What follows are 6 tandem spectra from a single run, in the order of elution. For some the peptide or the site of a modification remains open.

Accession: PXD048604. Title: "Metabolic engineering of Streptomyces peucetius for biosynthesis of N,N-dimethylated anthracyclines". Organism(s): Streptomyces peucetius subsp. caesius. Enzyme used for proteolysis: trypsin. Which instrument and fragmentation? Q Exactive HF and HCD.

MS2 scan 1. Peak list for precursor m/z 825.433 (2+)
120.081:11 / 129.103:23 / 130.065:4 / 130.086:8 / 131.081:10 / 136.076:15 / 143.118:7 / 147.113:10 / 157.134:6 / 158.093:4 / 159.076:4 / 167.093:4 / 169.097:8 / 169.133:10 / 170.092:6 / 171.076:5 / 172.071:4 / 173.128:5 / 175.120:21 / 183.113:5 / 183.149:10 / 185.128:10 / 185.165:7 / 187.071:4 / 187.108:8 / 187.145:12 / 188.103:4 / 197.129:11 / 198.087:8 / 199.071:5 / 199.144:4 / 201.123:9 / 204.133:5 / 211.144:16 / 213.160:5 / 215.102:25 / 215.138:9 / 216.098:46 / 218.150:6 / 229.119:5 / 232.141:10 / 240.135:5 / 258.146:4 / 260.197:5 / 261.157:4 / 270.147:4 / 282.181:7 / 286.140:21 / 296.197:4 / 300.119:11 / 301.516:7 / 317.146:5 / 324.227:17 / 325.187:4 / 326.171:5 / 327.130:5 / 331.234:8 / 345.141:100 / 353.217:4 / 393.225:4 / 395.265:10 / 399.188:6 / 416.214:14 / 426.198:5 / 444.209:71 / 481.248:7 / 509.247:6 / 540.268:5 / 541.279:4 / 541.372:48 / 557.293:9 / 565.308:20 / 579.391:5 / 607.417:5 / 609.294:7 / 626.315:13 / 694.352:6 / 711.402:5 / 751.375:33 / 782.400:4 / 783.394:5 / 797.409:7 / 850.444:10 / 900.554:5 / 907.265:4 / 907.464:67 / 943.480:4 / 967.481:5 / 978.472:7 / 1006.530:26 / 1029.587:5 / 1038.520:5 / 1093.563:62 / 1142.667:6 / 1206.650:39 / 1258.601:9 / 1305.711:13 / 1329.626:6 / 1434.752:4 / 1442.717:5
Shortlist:
1. (+57.02)-TGEVLSVGVGEGYLGR (85%)
2. anything else (15%)
Source protein: ATP synthase subunit alpha (atpA, A0ABY6IC07)
Observed mass: 1648.851 Da
Fragment ions: 131.081 (a1), 136.076 (immonium Y), 158.093 (y1-NH3), 159.076 (b1), 169.097 (internal SV-H2O), 173.128 (internal LS-CO), 175.120 (y1), 183.113 (internal LS-H2O), 185.165 (internal VL-CO), 187.071 (internal GE), 187.108 (internal SV), 188.103 (a2), 198.087 (b2-H2O), 201.123 (internal LS), 213.160 (internal VL), 216.098 (b2), 229.119 (internal EV), 232.141 (y2), 286.140 (internal GEV), 317.146 (a3), 327.130 (b3-H2O), 345.141 (b3), 416.214 (a4), 426.198 (b4-H2O), 444.209 (b4), 557.293 (b5), 565.308 (y5), 626.315 (b6-H2O), 694.352 (y6), 751.375 (y7), 782.400 (b8-H2O), 850.444 (y8), 907.464 (y9), 1006.530 (y10), 1093.563 (y11), 1206.650 (y12), 1305.711 (y13), 1434.752 (y14)

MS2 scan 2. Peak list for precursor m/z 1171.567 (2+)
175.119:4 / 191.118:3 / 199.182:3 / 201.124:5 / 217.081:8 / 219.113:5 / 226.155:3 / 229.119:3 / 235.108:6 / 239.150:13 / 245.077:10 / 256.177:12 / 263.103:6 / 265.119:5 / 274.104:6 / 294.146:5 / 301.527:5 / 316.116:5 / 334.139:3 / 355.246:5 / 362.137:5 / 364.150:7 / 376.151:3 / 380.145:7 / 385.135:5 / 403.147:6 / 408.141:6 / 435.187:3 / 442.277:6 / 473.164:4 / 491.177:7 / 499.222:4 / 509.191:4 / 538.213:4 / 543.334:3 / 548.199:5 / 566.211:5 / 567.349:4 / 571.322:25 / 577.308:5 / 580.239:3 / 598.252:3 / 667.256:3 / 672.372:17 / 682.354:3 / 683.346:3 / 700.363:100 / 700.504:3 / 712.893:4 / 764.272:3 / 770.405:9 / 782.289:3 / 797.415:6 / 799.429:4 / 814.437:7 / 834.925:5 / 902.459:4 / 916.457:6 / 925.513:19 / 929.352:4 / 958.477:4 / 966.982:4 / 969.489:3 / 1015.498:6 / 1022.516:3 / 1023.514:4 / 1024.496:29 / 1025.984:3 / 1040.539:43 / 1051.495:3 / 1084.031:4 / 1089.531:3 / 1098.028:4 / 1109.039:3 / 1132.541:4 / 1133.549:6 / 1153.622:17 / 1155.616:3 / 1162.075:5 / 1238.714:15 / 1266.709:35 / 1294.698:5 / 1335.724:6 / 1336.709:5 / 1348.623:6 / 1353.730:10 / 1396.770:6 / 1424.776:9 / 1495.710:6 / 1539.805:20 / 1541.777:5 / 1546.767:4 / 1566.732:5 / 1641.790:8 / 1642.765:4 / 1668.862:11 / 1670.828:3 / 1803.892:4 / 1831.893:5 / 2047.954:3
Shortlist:
1. VRVSEEPKDLLSADEYTDFAG as its M+1 isotope (99%)
Observed mass: 2341.119 Da (M+1 peak)
Fragment ions: 191.118 (internal FA-CO), 201.124 (internal LS), 217.081 (internal SE), 219.113 (internal FA), 226.155 (internal PK), 229.119 (internal DL), 235.108 (internal DF-CO), 239.150 (b2-NH3), 245.077 (internal DE), 256.177 (b2), 263.103 (internal DF), 265.119 (internal YT), 274.104 (internal SAD), 294.146 (y3), 316.116 (internal ADE), 334.139 (internal DFA), 355.246 (b3), 362.137 (internal YTD-H2O), 364.150 (internal TDF), 380.145 (internal YTD), 403.147 (internal SADE), 408.141 (internal DEY), 435.187 (internal TDFA), 442.277 (b4), 509.191 (internal DEYT), 567.349 (internal PKDLL), 571.322 (b5), 672.372 (a6), 682.354 (b6-H2O), 700.363 (b6), 712.893 (b13^2+), 770.405 (b14^2+), 797.415 (b7), 834.925 (b15^2+), 916.457 (b16^2+), 925.513 (b8), 958.477 (b17-NH3^2+), 966.982 (b17^2+), 1015.498 (b18-H2O^2+), 1023.514 (b9-NH3), 1024.496 (b18^2+), 1040.539 (b9), 1098.028 (b19^2+), 1133.549 (b20^2+), 1153.622 (b10), 1238.714 (a11), 1266.709 (b11), 1335.724 (b12-H2O), 1336.709 (b12-NH3), 1353.730 (b12), 1424.776 (b13), 1539.805 (b14)

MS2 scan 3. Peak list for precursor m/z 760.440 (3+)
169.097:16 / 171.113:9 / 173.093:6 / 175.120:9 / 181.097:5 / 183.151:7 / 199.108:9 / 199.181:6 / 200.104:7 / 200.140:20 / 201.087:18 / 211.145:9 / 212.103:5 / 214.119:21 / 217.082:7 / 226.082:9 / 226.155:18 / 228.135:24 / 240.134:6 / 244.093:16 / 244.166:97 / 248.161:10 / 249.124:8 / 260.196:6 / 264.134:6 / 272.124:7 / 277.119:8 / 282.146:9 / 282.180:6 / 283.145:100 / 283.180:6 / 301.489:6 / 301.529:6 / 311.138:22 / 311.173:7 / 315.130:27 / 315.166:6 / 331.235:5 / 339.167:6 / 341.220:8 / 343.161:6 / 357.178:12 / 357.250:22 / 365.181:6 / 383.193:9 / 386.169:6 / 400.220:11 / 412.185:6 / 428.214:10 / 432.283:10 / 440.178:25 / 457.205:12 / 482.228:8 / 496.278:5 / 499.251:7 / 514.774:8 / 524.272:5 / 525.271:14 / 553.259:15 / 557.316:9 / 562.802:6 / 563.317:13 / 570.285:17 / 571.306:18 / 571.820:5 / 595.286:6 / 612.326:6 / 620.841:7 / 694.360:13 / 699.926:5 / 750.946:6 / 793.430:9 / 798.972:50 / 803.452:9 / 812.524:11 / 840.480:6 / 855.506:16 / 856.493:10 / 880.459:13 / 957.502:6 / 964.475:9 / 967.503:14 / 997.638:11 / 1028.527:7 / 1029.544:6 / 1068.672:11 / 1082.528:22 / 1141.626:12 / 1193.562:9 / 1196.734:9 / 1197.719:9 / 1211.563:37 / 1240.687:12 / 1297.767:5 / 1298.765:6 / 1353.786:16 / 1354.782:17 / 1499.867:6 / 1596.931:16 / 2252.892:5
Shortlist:
1. AAAENIIPTTTGAAK(+57.02)ATALVLPK (90%)
Observed mass: 2278.298 Da
Fragment ions: 200.104 (internal GAA), 214.119 (b3), 226.155 (y2-H2O), 244.166 (y2), 272.124 (internal AAE), 315.130 (internal AEN), 315.166 (a4), 339.167 (internal ENI-H2O), 341.220 (internal NII), 343.161 (b4), 357.178 (internal ENI), 357.250 (y3), 386.169 (internal AAEN), 428.214 (internal AENI), 440.178 (b5-NH3), 457.205 (b5), 553.259 (b6-NH3), 570.285 (b6), 699.926 (y14^2+), 798.972 (y16^2+), 812.524 (y8), 855.506 (y17^2+), 997.638 (y9), 1068.672 (y10), 1196.734 (y12), 1297.767 (y13), 1298.765 (y13 iso1), 1499.867 (y15), 1596.931 (y16)

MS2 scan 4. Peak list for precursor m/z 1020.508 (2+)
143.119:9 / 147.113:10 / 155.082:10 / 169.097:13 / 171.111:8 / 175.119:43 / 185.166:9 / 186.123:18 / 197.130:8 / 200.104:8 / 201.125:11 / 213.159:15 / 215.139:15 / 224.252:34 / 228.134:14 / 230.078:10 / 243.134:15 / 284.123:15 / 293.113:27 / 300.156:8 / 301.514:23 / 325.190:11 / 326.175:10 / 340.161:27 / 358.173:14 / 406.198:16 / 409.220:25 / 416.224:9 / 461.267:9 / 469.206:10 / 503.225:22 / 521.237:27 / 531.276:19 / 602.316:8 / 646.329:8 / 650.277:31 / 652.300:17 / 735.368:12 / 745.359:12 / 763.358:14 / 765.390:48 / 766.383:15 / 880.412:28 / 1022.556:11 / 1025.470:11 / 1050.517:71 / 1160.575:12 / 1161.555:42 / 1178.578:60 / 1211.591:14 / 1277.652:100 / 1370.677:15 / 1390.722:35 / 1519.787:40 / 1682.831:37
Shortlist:
1. (+57.02)-DGKYEIVQGLDINEFSR (65%)
2. anything else (35%)
Observed mass: 2039.001 Da
Fragment ions: 143.119 (internal GL-CO), 171.111 (internal GL), 175.119 (y1), 185.166 (internal IV-CO), 186.123 (internal GK), 213.159 (internal IV), 215.139 (internal EI-CO), 228.134 (internal VQ), 230.078 (b2), 243.134 (internal EI), 293.113 (internal YE), 340.161 (b3-H2O), 358.173 (b3), 406.198 (internal YEI), 409.220 (y3), 503.225 (b4-H2O), 521.237 (b4), 650.277 (b5), 652.300 (y5), 735.368 (a6), 745.359 (b6-H2O), 763.358 (b6), 765.390 (y6), 880.412 (y7), 1050.517 (y9), 1160.575 (b10), 1161.555 (y10-NH3), 1178.578 (y10), 1277.652 (y11), 1370.677 (b12-H2O), 1390.722 (y12), 1519.787 (y13), 1682.831 (y14)

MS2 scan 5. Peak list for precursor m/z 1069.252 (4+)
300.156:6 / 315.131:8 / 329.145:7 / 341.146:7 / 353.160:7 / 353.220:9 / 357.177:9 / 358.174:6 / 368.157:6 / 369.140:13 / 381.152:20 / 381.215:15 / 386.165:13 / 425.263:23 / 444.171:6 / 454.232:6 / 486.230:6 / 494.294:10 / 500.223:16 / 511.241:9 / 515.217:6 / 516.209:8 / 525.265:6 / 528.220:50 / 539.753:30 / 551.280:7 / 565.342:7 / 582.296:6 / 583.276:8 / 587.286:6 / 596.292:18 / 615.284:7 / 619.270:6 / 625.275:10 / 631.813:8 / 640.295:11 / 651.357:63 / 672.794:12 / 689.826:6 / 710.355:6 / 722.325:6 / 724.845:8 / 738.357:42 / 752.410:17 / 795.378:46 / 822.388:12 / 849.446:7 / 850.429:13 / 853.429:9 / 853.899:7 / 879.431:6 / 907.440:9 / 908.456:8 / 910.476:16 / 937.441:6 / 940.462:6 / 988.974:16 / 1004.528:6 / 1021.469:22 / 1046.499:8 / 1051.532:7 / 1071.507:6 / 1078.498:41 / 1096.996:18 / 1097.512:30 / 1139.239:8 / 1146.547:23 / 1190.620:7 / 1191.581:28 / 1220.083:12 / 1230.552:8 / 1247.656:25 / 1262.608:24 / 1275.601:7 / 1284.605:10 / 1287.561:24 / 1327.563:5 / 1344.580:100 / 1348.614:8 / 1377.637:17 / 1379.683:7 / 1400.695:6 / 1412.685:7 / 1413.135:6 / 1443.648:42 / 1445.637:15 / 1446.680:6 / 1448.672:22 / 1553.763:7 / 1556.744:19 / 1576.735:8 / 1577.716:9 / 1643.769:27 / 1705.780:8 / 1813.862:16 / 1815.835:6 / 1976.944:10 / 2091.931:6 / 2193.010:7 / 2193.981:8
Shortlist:
1. DGAHFPLGPEGLADAQEQFVTDYGLSLVGGC(+57.02)C(+57.02)GTTPEHLR as its M+2 isotope (85%)
2. DGAHFPLGPEGLADAQEQ(+0.98)FVTDYGLSLVGGC(+57.02)C(+57.02)GTTPEHLR as its M+1 isotope (10%)
Source protein: Methionine synthase (metH, A0ABY6I2M6)
Observed mass: 4272.979 Da (M+2 peak)
Fragment ions (first sequence): 300.156 (internal EGL), 315.131 (internal DAQ), 329.145 (internal AQE), 341.146 (internal GPEG), 353.160 (a4), 357.177 (internal GLAD), 368.157 (internal QEQ-H2O), 381.152 (b4), 386.165 (internal QEQ), 425.263 (y3), 444.171 (internal DAQE), 500.223 (a5), 511.241 (b10^2+), 528.220 (b5), 539.753 (b11^2+), 551.280 (internal PLGPEG), 583.276 (internal PEGLAD), 587.286 (b12-H2O^2+), 596.292 (b12^2+), 625.275 (b6), 631.813 (b13^2+), 651.357 (y5), 672.794 (y12^2+), 722.325 (y13^2+), 724.845 (b15^2+), 738.357 (b7), 752.410 (y6), 795.378 (b8), 822.388 (y15^2+), 907.440 (y17^2+), 910.476 (y8), 988.974 (y18^2+), 1021.469 (b10), 1046.499 (y19^2+), 1078.498 (b11), 1096.996 (y20^2+), 1146.547 (y21^2+), 1191.581 (b12), 1220.083 (y22^2+), 1230.552 (y10), 1262.608 (b13), 1275.601 (y23-NH3^2+), 1287.561 (y11), 1327.563 (y12-NH3), 1344.580 (y12), 1348.614 (y24^2+), 1377.637 (b14), 1443.648 (y13), 1448.672 (b15), 1556.744 (y14), 1576.735 (b16), 1643.769 (y15), 1705.780 (b17), 1813.862 (y17), 1815.835 (b18-H2O), 1976.944 (y18), 2091.931 (y19), 2193.010 (y20)

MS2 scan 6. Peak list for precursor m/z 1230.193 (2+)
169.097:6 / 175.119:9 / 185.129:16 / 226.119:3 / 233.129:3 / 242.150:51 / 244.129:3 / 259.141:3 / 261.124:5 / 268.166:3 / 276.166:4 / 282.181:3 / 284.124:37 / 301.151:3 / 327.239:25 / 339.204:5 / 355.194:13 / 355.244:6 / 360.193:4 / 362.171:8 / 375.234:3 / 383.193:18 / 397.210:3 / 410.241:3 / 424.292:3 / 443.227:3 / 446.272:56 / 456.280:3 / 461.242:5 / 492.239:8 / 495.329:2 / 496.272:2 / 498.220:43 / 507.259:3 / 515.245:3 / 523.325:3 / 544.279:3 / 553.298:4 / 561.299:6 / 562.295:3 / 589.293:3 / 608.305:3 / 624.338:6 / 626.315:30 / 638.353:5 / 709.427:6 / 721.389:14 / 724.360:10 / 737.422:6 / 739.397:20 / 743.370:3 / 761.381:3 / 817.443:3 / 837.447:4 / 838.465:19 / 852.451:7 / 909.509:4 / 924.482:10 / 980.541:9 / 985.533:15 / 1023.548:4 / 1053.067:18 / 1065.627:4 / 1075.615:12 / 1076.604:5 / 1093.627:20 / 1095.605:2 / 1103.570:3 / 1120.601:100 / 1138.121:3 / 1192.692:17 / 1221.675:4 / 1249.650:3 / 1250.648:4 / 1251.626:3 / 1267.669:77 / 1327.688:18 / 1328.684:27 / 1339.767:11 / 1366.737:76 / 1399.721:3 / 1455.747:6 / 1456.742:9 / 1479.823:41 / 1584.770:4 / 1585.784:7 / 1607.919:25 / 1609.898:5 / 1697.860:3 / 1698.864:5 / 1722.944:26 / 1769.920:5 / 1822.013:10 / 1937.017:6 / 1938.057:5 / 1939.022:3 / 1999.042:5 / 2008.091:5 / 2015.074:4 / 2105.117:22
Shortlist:
1. LAGLPADVDKIVFPVSIYDAVTR (90%)
Source protein: TerD family protein (OGH68_16525, A0ABY6IAE5)
Observed mass: 2458.371 Da
Fragment ions: 169.097 (internal PA), 175.119 (y1), 185.129 (b2), 242.150 (b3), 244.129 (internal DK), 259.141 (y2-NH3), 268.166 (internal GLP), 276.166 (y2), 282.181 (internal LPA), 284.124 (internal PAD), 339.204 (internal AGLP), 375.234 (y3), 383.193 (internal PADV), 397.210 (internal LPAD), 446.272 (y4), 456.280 (internal VDKI), 495.329 (a6), 498.220 (internal PADVD), 523.325 (b6), 561.299 (y5), 626.315 (internal PADVDK), 638.353 (b7), 709.427 (a8), 724.360 (y6), 737.422 (b8), 837.447 (y7), 852.451 (b9), 924.482 (y8), 980.541 (b10), 1023.548 (y9), 1053.067 (y19^2+), 1065.627 (a11), 1075.615 (b11-H2O), 1076.604 (b11-NH3), 1093.627 (b11), 1103.570 (y10-NH3), 1120.601 (y10), 1138.121 (y21^2+), 1192.692 (b12), 1221.675 (precursor-NH3^2+), 1249.650 (y11-H2O), 1250.648 (y11-NH3), 1267.669 (y11), 1339.767 (b13), 1366.737 (y12), 1479.823 (y13), 1607.919 (y14), 1722.944 (y15), 1822.013 (y16), 2008.091 (y18), 2105.117 (y19)